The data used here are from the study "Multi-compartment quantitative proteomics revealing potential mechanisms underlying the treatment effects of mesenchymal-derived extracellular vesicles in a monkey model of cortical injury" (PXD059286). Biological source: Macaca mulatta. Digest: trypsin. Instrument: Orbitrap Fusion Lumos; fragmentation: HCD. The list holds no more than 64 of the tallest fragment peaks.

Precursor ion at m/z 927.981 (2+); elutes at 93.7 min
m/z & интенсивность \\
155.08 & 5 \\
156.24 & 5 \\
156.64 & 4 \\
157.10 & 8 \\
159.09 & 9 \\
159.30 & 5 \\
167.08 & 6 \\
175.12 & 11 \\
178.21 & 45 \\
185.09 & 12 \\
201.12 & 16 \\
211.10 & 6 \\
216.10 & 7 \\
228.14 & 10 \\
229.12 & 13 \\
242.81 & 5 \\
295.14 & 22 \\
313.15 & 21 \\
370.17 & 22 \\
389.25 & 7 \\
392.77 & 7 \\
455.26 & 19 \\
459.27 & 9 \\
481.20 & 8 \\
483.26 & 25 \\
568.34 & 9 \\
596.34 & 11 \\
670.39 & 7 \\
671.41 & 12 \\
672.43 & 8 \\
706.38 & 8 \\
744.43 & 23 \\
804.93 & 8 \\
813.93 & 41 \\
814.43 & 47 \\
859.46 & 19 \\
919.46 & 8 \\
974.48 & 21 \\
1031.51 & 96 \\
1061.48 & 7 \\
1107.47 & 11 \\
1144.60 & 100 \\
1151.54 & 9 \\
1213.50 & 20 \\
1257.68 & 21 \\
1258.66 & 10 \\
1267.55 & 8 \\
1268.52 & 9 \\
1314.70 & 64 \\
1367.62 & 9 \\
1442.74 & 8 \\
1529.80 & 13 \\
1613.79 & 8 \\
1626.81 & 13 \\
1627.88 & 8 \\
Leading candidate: VEPSQGILGDDTALNGIR
Reliability: 99%
Explained intensity: 71% | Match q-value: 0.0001 | Protein match: Vitelline membrane outer layer protein 1 homolog (VMO1, F7HR94) | Organism: Macaca mulatta | Observed mass: 1853.947 Da | Order taken from the database: V1-E2, T12-L14, N15-I17
Ions assigned: 157.10 int(PS-CO), 167.08 int(PS-H2O), 175.12 y1, 185.09 int(PS), 201.12 a2, 211.10 b2-H2O, 216.10 int(SQ), 228.14 int(LN), 229.12 b2, 295.14 int(PSQ-H2O), 313.15 int(PSQ), 370.17 int(PSQG), 459.27 y4, 483.26 int(PSQGI), 596.34 int(PSQGIL), 744.43 y7, 804.93 y16-H2O++, 813.93 y16++, 814.43 y16++ isotope, 859.46 y8, 919.46 precursor-NH3++, 974.48 y9, 1031.51 y10, 1144.60 y11, 1257.68 y12, 1314.70 y13, 1442.74 y14, 1529.80 y15